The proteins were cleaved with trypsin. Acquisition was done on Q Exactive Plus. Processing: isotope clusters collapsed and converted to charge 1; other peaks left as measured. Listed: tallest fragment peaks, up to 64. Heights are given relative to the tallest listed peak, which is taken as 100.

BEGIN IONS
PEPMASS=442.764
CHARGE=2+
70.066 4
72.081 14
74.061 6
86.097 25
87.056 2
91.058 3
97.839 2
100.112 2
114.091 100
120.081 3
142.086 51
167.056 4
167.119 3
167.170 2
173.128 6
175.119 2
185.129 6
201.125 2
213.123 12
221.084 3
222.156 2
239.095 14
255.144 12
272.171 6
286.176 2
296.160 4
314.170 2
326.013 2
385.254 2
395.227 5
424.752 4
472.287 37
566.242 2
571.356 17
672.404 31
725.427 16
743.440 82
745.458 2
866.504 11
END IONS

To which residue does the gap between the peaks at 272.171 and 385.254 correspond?
The two peaks differ by 113.083; this matches leucine or isoleucine (L/I), residue mass 113.084.

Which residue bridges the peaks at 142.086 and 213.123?
It works out to 71.037, which fits alanine (A) (residue mass 71.037).

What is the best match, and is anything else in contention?
(ac)-VATVSLPR - 85%

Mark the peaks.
{"70.066": "Imm-P", "72.081": "Imm-V", "74.061": "Imm-T", "86.097": "Imm-L/I", "114.091": "a1", "142.086": "b1", "173.128": "TV-CO internal", "175.119": "y1", "185.129": "a2", "201.125": "TV internal", "213.123": "b2", "255.144": "y2-NH3", "272.171": "y2", "286.176": "a3", "296.160": "b3-H2O", "314.170": "b3", "385.254": "y3", "395.227": "b4-H2O", "472.287": "y4", "571.356": "y5", "672.404": "y6", "725.427": "y7-H2O", "743.440": "y7"}